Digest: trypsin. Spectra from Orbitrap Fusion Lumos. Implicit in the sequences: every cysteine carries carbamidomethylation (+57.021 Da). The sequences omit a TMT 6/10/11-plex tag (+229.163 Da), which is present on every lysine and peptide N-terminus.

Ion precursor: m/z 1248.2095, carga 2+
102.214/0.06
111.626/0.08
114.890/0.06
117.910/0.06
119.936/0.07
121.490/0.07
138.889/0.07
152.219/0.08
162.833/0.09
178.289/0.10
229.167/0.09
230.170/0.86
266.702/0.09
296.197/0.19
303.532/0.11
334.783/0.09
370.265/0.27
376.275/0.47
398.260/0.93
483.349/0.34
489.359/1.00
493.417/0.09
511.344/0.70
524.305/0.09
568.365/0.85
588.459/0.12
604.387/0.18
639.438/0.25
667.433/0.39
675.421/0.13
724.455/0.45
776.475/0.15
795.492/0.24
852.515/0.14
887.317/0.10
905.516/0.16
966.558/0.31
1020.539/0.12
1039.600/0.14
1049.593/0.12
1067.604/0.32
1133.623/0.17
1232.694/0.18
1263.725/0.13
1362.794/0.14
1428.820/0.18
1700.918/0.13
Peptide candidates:
1) PAIGVGAGNTPVVIDETADIK | 0.99
Modifications: only the fixed ones
Calculated mass: 2494.4048 Da
Precursor error: -0.2 ppm
Observed mass: 2494.404 Da
Peak annotations: 376.275 y1 | 489.359 y2 | 604.387 y3 | 675.421 y4 | 776.475 y5 | 905.516 y6 | 1020.539 y7 | 1133.623 y8 | 1232.694 y9 | 1428.820 y11 | 1700.918 y14 | 398.260 b2 | 511.344 b3 | 568.365 b4 | 667.433 b5 | 724.455 b6 | 795.492 b7 | 852.515 b8 | 966.558 b9 | 1067.604 b10 | 1263.725 b12 | 1362.794 b13 | 370.265 a2 | 483.349 a3 | 639.438 a5 | 296.197 int. PVV | 524.305 int. PVVID | 230.170 tag ion